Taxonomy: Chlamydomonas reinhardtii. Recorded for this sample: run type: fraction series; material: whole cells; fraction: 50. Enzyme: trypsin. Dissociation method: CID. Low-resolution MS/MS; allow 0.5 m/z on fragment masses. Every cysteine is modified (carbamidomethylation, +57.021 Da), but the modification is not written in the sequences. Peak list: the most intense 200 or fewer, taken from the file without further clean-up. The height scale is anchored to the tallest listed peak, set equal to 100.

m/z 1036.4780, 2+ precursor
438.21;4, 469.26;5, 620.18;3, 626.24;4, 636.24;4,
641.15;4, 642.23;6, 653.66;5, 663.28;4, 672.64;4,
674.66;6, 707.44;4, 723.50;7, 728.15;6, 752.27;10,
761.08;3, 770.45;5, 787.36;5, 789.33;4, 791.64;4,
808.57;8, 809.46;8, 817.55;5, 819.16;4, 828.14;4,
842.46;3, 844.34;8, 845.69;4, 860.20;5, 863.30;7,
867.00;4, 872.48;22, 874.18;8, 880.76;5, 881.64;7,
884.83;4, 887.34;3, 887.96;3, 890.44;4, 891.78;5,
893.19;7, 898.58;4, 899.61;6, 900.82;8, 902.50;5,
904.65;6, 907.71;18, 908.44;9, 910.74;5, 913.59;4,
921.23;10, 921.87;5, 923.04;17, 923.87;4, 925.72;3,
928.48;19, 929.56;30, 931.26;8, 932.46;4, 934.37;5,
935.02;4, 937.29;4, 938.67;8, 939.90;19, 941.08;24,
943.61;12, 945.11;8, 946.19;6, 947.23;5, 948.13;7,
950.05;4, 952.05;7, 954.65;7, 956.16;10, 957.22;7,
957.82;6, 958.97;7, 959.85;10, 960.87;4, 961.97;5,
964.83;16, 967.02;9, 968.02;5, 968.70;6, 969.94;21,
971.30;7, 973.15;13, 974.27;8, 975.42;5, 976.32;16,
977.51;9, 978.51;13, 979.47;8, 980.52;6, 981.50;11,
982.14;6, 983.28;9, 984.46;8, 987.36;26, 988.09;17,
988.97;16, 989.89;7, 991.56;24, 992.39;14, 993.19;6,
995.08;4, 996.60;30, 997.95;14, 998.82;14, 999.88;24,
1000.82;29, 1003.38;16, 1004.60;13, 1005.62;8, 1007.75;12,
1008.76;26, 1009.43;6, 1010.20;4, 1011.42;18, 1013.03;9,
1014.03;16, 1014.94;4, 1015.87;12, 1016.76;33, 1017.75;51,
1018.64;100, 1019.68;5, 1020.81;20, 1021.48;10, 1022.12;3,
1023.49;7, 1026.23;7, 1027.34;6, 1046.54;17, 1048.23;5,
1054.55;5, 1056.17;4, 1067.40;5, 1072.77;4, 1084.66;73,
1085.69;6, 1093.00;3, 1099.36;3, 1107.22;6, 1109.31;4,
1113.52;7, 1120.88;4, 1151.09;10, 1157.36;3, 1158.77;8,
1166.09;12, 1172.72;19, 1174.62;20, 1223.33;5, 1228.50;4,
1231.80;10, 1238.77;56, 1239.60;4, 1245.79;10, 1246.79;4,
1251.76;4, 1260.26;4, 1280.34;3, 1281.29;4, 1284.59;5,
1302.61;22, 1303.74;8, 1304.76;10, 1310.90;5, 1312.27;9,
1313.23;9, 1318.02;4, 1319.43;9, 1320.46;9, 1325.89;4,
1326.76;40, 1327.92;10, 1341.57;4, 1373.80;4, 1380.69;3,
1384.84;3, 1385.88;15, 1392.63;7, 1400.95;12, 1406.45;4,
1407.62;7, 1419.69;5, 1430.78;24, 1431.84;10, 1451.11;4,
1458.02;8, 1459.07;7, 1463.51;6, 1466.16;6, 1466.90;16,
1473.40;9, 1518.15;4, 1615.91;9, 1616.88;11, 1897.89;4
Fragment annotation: 902.50 [y12] | 1046.54 [y14] | 1174.62 [y16] | 1245.79 [y17] | 1302.61 [y18] | 1373.80 [y19] | 1430.78 [y20] | 1615.91 [y23] | 808.57 [y23²⁺] | 872.48 [y25²⁺] | 943.61 [y27²⁺] | 642.23 [b9] | 898.58 [b13] | 1113.52 [b16] | 1341.57 [b20] | 1897.89 [b28] | 752.27 [b11-H2O] | 1380.69 [b21-H2O] | 1246.79 [y17 M+1] | 1303.74 [y18 M+1] | 1431.84 [y20 M+1] | 1616.88 [y23 M+1]
Plausible peptides:
1) DAAAGAGGAGAGAGASGGGGGGGGSAVAR, good
PTMs: none
Precursor error: -0.6 ppm
Bond coverage: 13 of 28
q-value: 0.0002
Protein's organism: Chlamydomonas reinhardtii